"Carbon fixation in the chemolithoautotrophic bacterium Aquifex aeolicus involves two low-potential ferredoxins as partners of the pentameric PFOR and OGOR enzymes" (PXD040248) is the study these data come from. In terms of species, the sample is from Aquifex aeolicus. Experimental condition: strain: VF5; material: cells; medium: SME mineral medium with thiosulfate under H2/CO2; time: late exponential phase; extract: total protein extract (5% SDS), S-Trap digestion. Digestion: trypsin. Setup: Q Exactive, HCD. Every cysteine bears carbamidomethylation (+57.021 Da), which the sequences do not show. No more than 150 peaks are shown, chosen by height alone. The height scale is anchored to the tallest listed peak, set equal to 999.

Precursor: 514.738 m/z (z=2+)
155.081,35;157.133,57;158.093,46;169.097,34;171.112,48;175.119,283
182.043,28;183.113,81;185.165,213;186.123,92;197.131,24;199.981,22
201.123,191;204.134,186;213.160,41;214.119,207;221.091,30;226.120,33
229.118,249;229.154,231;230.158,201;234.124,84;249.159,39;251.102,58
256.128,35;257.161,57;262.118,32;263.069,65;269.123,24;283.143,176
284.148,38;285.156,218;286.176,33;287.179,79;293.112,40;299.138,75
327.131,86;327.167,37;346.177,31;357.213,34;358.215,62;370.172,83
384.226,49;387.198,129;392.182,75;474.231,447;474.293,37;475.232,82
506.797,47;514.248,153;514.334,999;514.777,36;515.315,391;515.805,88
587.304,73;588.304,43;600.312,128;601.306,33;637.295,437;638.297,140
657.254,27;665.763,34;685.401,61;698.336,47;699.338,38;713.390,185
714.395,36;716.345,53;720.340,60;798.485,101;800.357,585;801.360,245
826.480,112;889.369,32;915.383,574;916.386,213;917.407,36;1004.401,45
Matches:
1) IDYYSPDR, probability 99%
Elemental formula: C46H65N11O16 | Theoretical neutral mass: 1027.4611 Da | Cleavages seen: 6 of 7 | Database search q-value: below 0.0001 | Protein match: Uncharacterized protein aq_1483 (aq_1483, O67459) | Residues: 71-78 | Organism: Aquifex aeolicus | Neutral mass: 1027.461 Da | Residues the ladder does not order: P6-D7
Peak annotations: 175.119 [y1], 387.198 [y3], 474.231 [y4], 637.295 [y5], 800.357 [y6], 915.383 [y7], 229.118 [b2], 392.182 [b3], 158.093 [y1-NH3], 370.172 [y3-NH3], 201.123 [a2], 251.102 [internal YS], 475.232 [y4+i], 638.297 [y5+i], 801.360 [y6+i], 916.386 [y7+i]